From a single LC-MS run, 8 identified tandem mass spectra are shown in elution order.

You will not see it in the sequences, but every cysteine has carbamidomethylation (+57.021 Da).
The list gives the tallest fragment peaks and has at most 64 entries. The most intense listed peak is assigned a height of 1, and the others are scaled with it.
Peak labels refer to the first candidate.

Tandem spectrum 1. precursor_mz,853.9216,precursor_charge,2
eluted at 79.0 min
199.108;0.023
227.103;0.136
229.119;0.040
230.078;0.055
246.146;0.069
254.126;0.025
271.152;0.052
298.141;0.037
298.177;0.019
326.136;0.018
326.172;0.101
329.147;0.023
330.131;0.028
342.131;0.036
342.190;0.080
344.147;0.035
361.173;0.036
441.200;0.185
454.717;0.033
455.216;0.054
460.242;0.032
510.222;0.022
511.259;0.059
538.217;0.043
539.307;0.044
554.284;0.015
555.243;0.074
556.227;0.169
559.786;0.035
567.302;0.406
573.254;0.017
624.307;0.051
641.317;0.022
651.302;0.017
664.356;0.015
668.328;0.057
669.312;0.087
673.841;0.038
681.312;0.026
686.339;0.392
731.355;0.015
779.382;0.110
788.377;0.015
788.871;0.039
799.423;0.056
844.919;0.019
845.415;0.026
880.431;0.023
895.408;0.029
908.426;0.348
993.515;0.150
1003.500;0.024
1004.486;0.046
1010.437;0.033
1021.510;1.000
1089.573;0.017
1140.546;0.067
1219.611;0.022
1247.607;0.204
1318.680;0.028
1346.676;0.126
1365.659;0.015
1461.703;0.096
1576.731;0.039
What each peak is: 199.108: internal PE-CO, 227.103: internal PE, 229.119: y(2)-NH3, 230.078: internal DN, 246.146: y(2), 254.126: b(2)-NH3, 271.152: b(2), 326.172: internal PEV, 329.147: internal VDN, 342.131: internal PDE, 342.190: b(3), 344.147: y(3)-NH3, 361.173: y(3), 441.200: internal PEVD, 454.717: b(8)²⁺, 455.216: internal PDEL, 460.242: y(4), 511.259: b(9)²⁺, 539.307: a(5), 555.243: internal PEVDN, 559.786: b(10)²⁺, 567.302: b(5), 624.307: b(11)²⁺, 664.356: b(6), 668.328: y(6)-H2O, 669.312: y(6)-NH3, 673.841: b(12)²⁺, 681.312: internal PDELPE, 686.339: y(6), 731.355: b(13)²⁺, 779.382: b(7), 788.377: b(14)²⁺, 799.423: y(7), 844.919: precursor-H2O²⁺, 845.415: precursor-NH3²⁺, 880.431: a(8), 908.426: b(8), 993.515: a(9), 1003.500: b(9)-H2O, 1004.486: b(9)-NH3, 1021.510: b(9), 1140.546: y(10), 1219.611: a(11), 1247.607: b(11), 1318.680: a(12), 1346.676: b(12), 1365.659: y(12), 1461.703: b(13)
Possible identities: {"NRAPQPDELPEVDNL": "99%"}
PTMs: none; Elemental formula: C72H115N21O27; Intensity explained: 89%; Protein match: Monocyte differentiation antigen CD14 (CD14, P08571); Neutral mass: 1705.829 Da; Order taken from the database: N1-R2, P4-Q5

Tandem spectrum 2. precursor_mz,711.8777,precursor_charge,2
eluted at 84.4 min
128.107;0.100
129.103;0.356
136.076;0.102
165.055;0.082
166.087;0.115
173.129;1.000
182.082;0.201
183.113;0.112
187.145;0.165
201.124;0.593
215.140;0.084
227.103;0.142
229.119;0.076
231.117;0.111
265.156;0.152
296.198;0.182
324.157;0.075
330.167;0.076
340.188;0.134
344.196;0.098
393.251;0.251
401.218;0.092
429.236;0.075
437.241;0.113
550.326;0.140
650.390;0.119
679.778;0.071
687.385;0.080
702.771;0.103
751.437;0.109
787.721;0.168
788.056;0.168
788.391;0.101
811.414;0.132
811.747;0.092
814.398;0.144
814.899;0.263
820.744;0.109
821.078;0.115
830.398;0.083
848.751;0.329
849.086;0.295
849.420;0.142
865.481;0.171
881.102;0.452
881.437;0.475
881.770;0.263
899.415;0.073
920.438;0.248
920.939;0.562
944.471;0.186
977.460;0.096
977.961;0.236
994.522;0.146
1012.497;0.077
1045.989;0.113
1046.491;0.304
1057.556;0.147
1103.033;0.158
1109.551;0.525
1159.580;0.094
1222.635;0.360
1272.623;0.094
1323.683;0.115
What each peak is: 166.087: y(1), 173.129: a(2), 183.113: b(2)-H2O, 201.124: b(2), 265.156: y(2), 296.198: b(3)-H2O, 330.167: internal TID, 393.251: y(3), 429.236: b(4), 650.390: y(6), 751.437: y(7), 830.398: b(8), 865.481: y(8), 899.415: b(9)-H2O, 994.522: y(9), 1012.497: b(10)-H2O, 1109.551: y(10), 1222.635: y(11), 1323.683: y(12)
Possible identities: {"VTIDENTGSIKVF": "99%"}
PTMs: none; Elemental formula: C63H103N15O22; Intensity explained: 36%; Protein match: Desmocollin-2 (DSC2, Q02487); Neutral mass: 1421.741 Da; Order taken from the database: S9-I10

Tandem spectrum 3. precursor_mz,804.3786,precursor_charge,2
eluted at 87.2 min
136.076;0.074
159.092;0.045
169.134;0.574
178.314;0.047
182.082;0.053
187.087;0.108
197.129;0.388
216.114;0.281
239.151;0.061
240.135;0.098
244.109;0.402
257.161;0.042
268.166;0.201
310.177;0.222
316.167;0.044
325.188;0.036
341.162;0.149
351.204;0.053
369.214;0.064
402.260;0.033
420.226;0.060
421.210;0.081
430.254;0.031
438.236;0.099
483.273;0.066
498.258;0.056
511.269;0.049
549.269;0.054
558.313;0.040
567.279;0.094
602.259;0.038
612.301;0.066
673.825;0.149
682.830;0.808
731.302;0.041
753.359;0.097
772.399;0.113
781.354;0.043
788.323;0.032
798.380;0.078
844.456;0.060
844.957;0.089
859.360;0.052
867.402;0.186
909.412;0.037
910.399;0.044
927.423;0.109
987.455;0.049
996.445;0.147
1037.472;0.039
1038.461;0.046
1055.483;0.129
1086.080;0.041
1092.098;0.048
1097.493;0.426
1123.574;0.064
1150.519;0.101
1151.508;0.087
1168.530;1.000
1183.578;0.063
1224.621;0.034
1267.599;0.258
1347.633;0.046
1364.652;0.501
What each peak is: 136.076: imm(Y), 159.092: imm(W), 169.134: internal PV-CO, 182.082: y(1), 197.129: internal PV, 216.114: a(2), 244.109: b(2), 257.161: internal QK, 268.166: internal PVA, 310.177: y(2), 341.162: b(3), 369.214: internal PVAT, 420.226: y(3)-H2O, 421.210: y(3)-NH3, 438.236: y(3), 483.273: a(5), 498.258: internal PVATE, 511.269: b(5), 549.269: y(4)-H2O, 567.279: y(4), 612.301: internal PVATEN, 673.825: y(11)-H2O²⁺, 682.830: y(11)²⁺, 753.359: y(5), 867.402: y(6), 996.445: y(7), 1097.493: y(8), 1150.519: y(9)-H2O, 1151.508: y(9)-NH3, 1168.530: y(9), 1267.599: y(10), 1347.633: y(11)-NH3, 1364.652: y(11)
Possible identities: {"GWPVATENWEQKY": "99%"}
PTMs: none; Elemental formula: C75H102N18O22; Intensity explained: 79%; Protein match: Neprilysin (MME, P08473); Neutral mass: 1606.743 Da; Order taken from the database: G1-W2

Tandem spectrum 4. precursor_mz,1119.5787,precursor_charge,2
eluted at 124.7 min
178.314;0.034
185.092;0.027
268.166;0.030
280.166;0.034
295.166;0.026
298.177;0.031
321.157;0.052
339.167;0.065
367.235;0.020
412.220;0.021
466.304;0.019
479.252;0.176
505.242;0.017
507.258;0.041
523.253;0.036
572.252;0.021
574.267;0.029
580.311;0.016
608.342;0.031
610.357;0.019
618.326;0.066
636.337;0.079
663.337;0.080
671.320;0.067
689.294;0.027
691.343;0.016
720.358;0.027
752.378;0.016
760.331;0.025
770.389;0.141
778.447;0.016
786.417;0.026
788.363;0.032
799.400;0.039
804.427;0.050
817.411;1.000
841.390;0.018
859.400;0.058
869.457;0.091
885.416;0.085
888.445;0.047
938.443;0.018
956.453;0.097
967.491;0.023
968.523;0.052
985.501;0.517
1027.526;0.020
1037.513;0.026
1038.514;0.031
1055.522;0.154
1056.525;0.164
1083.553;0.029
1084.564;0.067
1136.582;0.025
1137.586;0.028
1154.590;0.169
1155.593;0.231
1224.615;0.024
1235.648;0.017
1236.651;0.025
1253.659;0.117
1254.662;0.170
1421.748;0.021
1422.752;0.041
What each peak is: 185.092: internal PS, 268.166: internal PVA, 280.166: internal PSL-H2O, 295.166: y(2), 298.177: internal PSL, 339.167: internal PGPS, 367.235: internal VPVA, 412.220: internal PVAGS, 466.304: b(5), 479.252: y(4), 507.258: internal PAPGPS, 523.253: internal PGPSPS, 572.252: internal PVAGSC, 610.357: b(7), 663.337: y(6), 720.358: y(7), 752.378: b(8)-H2O, 770.389: b(8), 799.400: y(8)-H2O, 817.411: y(8), 869.457: b(9), 888.445: y(9), 967.491: y(10)-H2O, 968.523: b(10), 985.501: y(10), 1083.553: b(11), 1084.564: y(11), 1136.582: b(12)-H2O, 1137.586: b(12)-H2O M+1, 1154.590: b(12), 1155.593: b(12) M+1, 1235.648: b(13)-H2O, 1236.651: b(13)-H2O M+1, 1253.659: b(13), 1254.662: b(13) M+1, 1421.748: b(15)
Possible identities: {"VVPVAGSCVVDAVPAPGPSPSLY": "99%"}
PTMs: only the fixed ones; Elemental formula: C101H160N24O31S; Intensity explained: 73%; Protein match: Ephrin type-B receptor 4 (EPHB4, P54760); Neutral mass: 2237.143 Da; Order taken from the database: V1-A5, G6-S7, P18-S19, P20-S21, L22-Y23

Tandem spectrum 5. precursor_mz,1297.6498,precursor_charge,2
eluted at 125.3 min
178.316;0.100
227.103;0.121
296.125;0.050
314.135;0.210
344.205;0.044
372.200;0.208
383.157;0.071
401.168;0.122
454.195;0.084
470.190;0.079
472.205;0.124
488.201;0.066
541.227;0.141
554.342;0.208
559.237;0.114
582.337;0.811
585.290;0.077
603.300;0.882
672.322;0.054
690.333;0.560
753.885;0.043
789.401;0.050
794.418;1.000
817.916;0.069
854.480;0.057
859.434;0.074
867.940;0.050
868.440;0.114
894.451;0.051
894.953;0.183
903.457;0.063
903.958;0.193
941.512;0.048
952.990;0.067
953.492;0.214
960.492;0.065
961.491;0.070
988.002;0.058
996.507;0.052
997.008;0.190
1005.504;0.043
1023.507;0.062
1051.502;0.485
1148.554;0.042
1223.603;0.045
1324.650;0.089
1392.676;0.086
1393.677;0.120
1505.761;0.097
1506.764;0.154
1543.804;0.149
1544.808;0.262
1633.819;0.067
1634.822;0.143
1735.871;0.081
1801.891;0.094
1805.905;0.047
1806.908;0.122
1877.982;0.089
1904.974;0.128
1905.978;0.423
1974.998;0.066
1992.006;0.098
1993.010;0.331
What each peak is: 227.103: internal PE, 296.125: internal SPE-H2O, 314.135: internal SPE, 344.205: a(4), 372.200: b(4), 401.168: internal SPES, 472.205: internal PESSA, 554.342: a(6), 582.337: b(6), 585.290: y(6)-H2O, 603.300: y(6), 672.322: y(7)-H2O, 690.333: y(7), 789.401: y(8), 794.418: b(8), 867.940: b(16)²⁺, 894.451: b(17)-H2O²⁺, 903.457: b(17)²⁺, 952.990: b(18)²⁺, 961.491: y(10), 988.002: b(19)-NH3²⁺, 996.507: b(19)²⁺, 1023.507: a(10), 1051.502: b(10), 1148.554: b(11), 1223.603: b(24)-NH3²⁺, 1392.676: b(13), 1393.677: b(13) M+1, 1505.761: b(14), 1506.764: b(14) M+1, 1543.804: y(15), 1544.808: y(15) M+1, 1633.819: b(15), 1805.905: b(17), 1904.974: b(18), 1992.006: b(19)
Possible identities: {"RSGAPIPDPCPPFLQTAVSPESSAL": "99%"}
PTMs: only the fixed ones; Elemental formula: C114H180N30O37S; Intensity explained: 67%; Protein match: Glutathione hydrolase 6 (GGT6, Q6P531); Neutral mass: 2593.285 Da; Order taken from the database: R1-A4, P5-I6, P7-D8, P9-C10, P12-F13, P20-L25

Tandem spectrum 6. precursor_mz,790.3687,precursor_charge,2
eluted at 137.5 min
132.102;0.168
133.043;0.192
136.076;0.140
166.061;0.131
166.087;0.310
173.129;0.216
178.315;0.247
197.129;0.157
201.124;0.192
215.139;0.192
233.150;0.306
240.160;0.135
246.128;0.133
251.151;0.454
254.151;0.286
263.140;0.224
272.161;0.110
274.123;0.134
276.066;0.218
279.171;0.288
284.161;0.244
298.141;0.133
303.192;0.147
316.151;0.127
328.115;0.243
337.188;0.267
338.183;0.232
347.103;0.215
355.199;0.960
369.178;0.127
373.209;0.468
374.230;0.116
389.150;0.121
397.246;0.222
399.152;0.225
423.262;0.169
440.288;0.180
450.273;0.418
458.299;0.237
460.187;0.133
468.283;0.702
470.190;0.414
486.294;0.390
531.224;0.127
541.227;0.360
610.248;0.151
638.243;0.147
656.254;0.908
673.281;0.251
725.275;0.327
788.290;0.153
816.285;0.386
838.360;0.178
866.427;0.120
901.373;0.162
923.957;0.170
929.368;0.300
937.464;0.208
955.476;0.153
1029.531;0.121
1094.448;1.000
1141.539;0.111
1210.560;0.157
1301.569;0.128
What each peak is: 133.043: imm(C(cam)), 166.087: y(1), 254.151: b(3)-H2O, 272.161: b(3), 279.171: y(2), 328.115: internal PDD, 347.103: internal ADC, 355.199: b(4)-H2O, 373.209: b(4), 389.150: internal DCL, 399.152: internal PDDA, 458.299: a(5), 460.187: internal ADCL, 468.283: b(5)-H2O, 470.190: internal PDDAA, 486.294: b(5), 541.227: internal PDDAAA, 866.427: b(9)-H2O, 937.464: b(10)-H2O, 955.476: b(10), 1094.448: y(10), 1141.539: b(12), 1301.569: b(13)
Possible identities: {"ASLTLPDDAAADCLF": "99%"}
PTMs: only the fixed ones; Elemental formula: C68H106N16O25S; Intensity explained: 45%; Protein match: Putative hydrolase DDAH2 (DDAH2, O95865); Neutral mass: 1578.723 Da; Order taken from the database: A1-L3, P6-A10, A11-D12

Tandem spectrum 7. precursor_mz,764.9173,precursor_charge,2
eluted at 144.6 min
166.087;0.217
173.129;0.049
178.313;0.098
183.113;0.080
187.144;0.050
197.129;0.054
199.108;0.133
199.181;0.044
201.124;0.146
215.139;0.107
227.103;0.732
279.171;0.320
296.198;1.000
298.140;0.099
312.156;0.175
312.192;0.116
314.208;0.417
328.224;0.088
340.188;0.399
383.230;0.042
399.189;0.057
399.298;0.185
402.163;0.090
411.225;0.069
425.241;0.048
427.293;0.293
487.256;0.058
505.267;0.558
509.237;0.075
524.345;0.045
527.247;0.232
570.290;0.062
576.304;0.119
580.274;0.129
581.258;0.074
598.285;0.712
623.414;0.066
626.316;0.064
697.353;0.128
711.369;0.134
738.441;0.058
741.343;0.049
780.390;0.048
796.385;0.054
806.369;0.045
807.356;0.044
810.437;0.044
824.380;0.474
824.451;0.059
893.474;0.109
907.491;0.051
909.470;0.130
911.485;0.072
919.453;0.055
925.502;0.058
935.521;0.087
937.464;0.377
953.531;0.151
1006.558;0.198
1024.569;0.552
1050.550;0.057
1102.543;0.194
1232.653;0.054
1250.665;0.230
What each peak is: 166.087: y(1), 173.129: a(2), 183.113: b(2)-H2O, 187.144: internal TI-CO, 197.129: internal PV, 199.108: internal PE-CO, 201.124: b(2), 215.139: internal TI, 227.103: internal PE, 279.171: y(2), 296.198: b(3)-H2O, 298.140: internal APE, 312.156: internal PVD, 314.208: b(3), 328.224: internal TIL, 340.188: internal PEI, 399.189: internal PVDS, 399.298: a(4), 402.163: internal DSQA, 411.225: internal APEI, 425.241: internal LPVD, 427.293: b(4), 487.256: y(4)-H2O, 505.267: y(4), 524.345: b(5), 527.247: internal PVDSQ, 576.304: y(5), 598.285: internal PVDSQA, 623.414: b(6), 738.441: b(7), 935.521: b(9)-H2O, 953.531: b(9), 1006.558: b(10)-H2O, 1024.569: b(10), 1102.543: y(10), 1232.653: b(12)-H2O, 1250.665: b(12)
Possible identities: {"VTILPVDSQAPEIF": "99%"}
PTMs: none; Elemental formula: C71H113N15O22; Intensity explained: 75%; Protein match: FRAS1-related extracellular matrix protein 2 (FREM2, Q5SZK8); Neutral mass: 1527.820 Da; Order taken from the database: V1-T2, S8-Q9, P11-E12

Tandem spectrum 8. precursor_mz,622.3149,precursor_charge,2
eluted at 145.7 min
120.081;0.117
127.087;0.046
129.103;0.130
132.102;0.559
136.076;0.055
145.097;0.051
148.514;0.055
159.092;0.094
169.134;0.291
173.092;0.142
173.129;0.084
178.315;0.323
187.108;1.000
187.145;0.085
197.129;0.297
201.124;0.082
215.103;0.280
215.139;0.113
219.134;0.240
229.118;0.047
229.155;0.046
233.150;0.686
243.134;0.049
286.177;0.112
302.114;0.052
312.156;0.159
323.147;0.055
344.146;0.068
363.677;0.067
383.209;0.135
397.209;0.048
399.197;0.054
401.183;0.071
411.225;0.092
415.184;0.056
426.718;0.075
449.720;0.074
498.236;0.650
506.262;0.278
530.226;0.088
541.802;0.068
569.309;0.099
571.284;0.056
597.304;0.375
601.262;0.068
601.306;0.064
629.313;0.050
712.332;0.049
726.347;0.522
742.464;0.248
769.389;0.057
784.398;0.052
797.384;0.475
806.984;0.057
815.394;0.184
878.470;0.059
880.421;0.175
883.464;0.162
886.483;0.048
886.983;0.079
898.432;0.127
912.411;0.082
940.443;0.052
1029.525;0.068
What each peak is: 132.102: y(1), 159.092: imm(W), 187.108: a(2), 215.103: b(2), 215.139: y(2)-H2O, 233.150: y(2), 286.177: y(3)-H2O, 312.156: b(3), 344.146: internal DVE, 383.209: internal PVW, 401.183: internal VWD, 411.225: b(4), 415.184: internal DVEA, 498.236: internal PVWD, 530.226: internal WDVE, 569.309: a(5), 597.304: b(5), 629.313: y(6)-H2O, 712.332: b(6), 726.347: internal PVWDVE, 815.394: y(7)-H2O, 940.443: b(8), 1029.525: y(9)
Possible identities: {"DVPVWDVEATL": "99%"}
PTMs: none; Elemental formula: C57H86N12O19; Intensity explained: 54%; Protein match: Sulfhydryl oxidase 1 (QSOX1, O00391); Neutral mass: 1242.615 Da; Order taken from the database: D1-V2, V7-E8

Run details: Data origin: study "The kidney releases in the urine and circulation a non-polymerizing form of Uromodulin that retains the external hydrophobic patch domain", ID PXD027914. The specimen is from Homo sapiens. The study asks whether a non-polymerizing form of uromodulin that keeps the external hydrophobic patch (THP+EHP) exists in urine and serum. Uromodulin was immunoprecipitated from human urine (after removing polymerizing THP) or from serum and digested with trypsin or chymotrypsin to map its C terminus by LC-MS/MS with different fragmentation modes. Enzyme used for proteolysis: chymotrypsin. Fragmentation by HCD.